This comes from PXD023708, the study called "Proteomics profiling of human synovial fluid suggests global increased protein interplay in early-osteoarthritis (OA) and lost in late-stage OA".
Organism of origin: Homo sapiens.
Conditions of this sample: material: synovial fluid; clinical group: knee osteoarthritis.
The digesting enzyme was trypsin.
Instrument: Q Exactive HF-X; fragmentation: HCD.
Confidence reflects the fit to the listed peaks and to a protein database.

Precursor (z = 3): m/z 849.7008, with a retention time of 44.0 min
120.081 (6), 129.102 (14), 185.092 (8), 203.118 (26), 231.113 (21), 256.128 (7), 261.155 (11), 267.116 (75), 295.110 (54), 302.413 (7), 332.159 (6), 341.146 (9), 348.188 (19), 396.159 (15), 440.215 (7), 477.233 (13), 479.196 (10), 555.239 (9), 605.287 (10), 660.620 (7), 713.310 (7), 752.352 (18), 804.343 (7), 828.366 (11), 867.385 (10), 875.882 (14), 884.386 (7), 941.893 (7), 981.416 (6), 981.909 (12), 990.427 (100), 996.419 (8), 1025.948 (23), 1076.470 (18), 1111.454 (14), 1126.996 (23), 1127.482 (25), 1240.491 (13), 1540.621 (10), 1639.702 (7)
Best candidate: M(+15.99)FTTAPDQVDK(+57.02)EDEDFQESNK
Confidence: 90%
Mods: oxidation on M1 and carbamidomethylation on K11
Theoretical neutral mass: 2546.0755 Da
Explained intensity: 87%
Cleavages seen: 18 of 20
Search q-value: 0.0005
Source protein: Ceruloplasmin (CP, P00450)
Taxon: Homo sapiens
Marked peaks:
| m/z | ion |
|---|---|
| 261.155 | y2+ |
| 348.188 | y3+ |
| 477.233 | y4+ |
| 605.287 | y5+ |
| 752.352 | y6+ |
| 867.385 | y7+ |
| 996.419 | y8+ |
| 1111.454 | y9+ |
| 1240.491 | y10+ |
| 713.310 | y11++ |
| 1540.621 | y12+ |
| 1639.702 | y13+ |
| 884.386 | y14++ |
| 941.893 | y15++ |
| 990.427 | y16++ |
| 1025.948 | y17++ |
| 1076.470 | y18++ |
| 1126.996 | y19++ |
| 295.110 | b2+ |
| 396.159 | b3+ |
| 129.102 | y1-H2O+ |
| 875.882 | y14-NH3++ |
| 981.416 | y16-H2O++ |
| 981.909 | y16-NH3++ |
| 231.113 | b2-CH4SO+ |
| 332.159 | b3-CH4SO+ |
| 479.196 | b4-H2O+ |
| 267.116 | a2+ |
| 828.366 | p-CH4SO+++ |
| 341.146 | int PDQ |
| 440.215 | int PDQV |
| 555.239 | int PDQVD |
| 120.081 | immonium F |